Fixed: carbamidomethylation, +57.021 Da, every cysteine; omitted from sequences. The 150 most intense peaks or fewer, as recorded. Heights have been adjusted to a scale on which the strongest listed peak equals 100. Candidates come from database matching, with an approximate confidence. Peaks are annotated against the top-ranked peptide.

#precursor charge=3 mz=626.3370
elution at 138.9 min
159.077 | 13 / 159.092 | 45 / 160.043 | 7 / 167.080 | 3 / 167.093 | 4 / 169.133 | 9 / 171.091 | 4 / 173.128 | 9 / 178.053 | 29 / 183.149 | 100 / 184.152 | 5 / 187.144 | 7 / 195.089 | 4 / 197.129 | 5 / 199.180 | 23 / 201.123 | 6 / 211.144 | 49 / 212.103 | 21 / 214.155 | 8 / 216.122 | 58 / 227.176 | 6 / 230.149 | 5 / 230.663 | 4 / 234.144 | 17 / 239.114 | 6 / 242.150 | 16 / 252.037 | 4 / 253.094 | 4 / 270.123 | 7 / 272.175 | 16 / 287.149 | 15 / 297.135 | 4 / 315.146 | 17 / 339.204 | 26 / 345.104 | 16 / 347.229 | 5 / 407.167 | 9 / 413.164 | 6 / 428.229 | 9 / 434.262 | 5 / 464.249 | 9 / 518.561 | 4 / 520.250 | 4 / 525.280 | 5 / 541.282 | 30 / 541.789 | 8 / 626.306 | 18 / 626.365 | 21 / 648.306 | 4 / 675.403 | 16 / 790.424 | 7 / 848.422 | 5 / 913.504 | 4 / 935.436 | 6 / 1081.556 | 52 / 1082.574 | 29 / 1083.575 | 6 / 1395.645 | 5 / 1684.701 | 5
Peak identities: 159.08 = b2, 159.09 = W immonium, 234.14 = y2, 339.20 = internal PIQ, 347.23 = y3, 407.17 = internal PGHD, 428.23 = internal IQW, 434.26 = y4, 464.25 = y8^2, 520.25 = internal PGHDL, 525.28 = internal PIQW, 541.28 = y10^2, 541.79 = y10^2 M+1, 648.31 = internal PGHDLQ, 675.40 = y6, 790.42 = y7, 1081.56 = y10
Shortlist: {"SAPIQWLPGHDLQSLSK": "99%"}
Elemental formula: C85H133N23O25
Calculated mass: 1875.9843 Da
Explained intensity: 31%
Bonds covered: 8 of 16
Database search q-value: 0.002
From protein: Testis-specific Y-encoded-like protein 5 (Tspyl5, Q69ZB3)
Observed mass: 1875.989 Da
Residues the ladder does not order: S1-A2, P3-L7, P8-G9, L12-Q13, S16-K17

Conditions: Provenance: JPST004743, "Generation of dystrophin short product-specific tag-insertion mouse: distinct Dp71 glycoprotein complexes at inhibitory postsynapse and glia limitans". Species of origin: Mus musculus. The digestion used trypsin. These are HCD spectra acquired on Q Exactive.